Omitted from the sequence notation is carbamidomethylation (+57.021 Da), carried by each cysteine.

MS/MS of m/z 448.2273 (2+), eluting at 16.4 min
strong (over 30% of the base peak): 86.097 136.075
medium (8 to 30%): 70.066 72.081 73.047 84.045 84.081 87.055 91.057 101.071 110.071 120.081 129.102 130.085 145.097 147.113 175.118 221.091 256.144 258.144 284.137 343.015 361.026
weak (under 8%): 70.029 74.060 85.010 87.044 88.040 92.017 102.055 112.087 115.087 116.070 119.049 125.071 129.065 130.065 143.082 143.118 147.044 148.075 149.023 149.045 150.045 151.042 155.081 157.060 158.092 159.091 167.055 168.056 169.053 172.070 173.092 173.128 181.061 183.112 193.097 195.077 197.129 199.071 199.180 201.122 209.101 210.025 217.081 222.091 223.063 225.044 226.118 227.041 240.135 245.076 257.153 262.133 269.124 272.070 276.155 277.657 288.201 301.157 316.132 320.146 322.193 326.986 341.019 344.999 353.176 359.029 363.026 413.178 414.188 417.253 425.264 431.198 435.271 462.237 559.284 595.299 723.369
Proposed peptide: TAQCFLR 0.99
Chemical formula: C38H62N12O11S
Calculated mass: 894.4382 Da
Error: +2.1 ppm
Cleavages seen: 5 of 6
Protein: Pre-mRNA-processing-splicing factor 8 (Prpf8, Q99PV0)
Annotated peaks: 86.097 imm. L/I, 145.097 a2+, 175.118 y1+, 120.081 imm. F, 84.045 imm. Q-NH3, 101.071 imm. Q, 74.060 a1+, 288.201 y2+, 173.092 b2+, 595.299 y4+, 155.081 b2-H2O+, 435.271 y3+, 158.092 y1-NH3+, 723.369 y5+, 112.087 imm. R-NH3

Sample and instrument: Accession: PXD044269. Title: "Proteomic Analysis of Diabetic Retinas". Species sampled: Mus musculus. Sample conditions: strain: C57BL/6J; material: retina; extract: global proteome (no glycan enrichment). For digestion, trypsin was used. Mass spectrometer: LTQ Orbitrap Velos. Fragmentation method: HCD.